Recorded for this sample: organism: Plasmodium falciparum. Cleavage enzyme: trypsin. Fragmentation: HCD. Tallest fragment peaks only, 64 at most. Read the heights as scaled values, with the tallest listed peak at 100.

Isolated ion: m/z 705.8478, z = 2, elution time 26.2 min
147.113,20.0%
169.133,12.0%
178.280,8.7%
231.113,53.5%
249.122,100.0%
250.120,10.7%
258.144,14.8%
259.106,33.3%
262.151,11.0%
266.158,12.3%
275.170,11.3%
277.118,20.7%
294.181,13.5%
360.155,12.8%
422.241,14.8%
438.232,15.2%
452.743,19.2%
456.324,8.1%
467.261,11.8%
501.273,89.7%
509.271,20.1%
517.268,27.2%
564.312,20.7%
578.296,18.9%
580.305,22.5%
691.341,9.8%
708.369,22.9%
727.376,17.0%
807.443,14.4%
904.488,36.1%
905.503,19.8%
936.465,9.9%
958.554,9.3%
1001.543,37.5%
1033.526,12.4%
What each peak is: y1 +K = 147.113; y2 +Q = 275.170; y3 +F = 422.241; y4 +S = 509.271; y5 +A = 580.305; y6 +Q = 708.369; b2 +EF = 277.118; y2-17 = 258.144; y6-17 = 691.341; b2-18 = 259.106; a2 = 249.122
Match: EFSPELQASFQK
Confidence: confident, 99%
Mods: none | Chemical formula: C64H95N15O21 | Bonds covered: 7 of 11 | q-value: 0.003 | Observed mass: 1409.681 Da | Peptide ends: one end was not made by the enzyme | Residues the ladder does not order: E1-F2, S3-L6